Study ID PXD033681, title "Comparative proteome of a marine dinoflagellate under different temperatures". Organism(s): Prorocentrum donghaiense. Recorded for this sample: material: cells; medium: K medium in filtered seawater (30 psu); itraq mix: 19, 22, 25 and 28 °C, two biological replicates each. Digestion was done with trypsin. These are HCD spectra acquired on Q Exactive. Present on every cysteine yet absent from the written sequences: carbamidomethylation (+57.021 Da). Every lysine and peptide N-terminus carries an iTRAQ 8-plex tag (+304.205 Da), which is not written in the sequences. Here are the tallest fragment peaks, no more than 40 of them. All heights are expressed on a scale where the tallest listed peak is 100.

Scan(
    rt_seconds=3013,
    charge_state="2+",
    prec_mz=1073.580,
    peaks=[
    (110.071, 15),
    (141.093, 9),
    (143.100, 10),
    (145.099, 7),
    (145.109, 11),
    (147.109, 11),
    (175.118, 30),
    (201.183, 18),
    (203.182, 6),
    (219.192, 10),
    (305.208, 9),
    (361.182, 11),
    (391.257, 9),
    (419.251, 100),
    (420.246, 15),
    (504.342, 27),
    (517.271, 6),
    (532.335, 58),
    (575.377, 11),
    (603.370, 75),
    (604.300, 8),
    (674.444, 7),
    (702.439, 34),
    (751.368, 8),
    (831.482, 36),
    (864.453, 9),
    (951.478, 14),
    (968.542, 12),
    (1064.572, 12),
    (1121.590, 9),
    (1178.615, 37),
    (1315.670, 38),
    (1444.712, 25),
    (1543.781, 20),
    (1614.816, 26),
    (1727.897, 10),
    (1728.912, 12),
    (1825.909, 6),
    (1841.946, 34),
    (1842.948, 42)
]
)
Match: NLAVEHGGLSLFSGVGER (confidence 0.99)
PTMs: only the fixed ones
Calculated mass: 2145.1485 Da
Bonds covered: 15 of 17
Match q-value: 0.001
Residues the ladder does not order: G14-V15, G16-E17
Peak identities: {"imm. H": 110.071, "y1": 175.118, "intact tag": 305.208, "y3": 361.182, "a1": 391.257, "b1": 419.251, "a2": 504.342, "y5": 517.271, "b2": 532.335, "a3": 575.377, "b3": 603.370, "y6": 604.300, "a4": 674.444, "b4": 702.439, "y7": 751.368, "b5": 831.482, "y8": 864.453, "y9": 951.478, "b6": 968.542, "y10": 1064.572, "y11": 1121.590, "y12": 1178.615, "y13": 1315.670, "y14": 1444.712, "y15": 1543.781, "y16": 1614.816, "y17": 1727.897, "y17 M+1": 1728.912}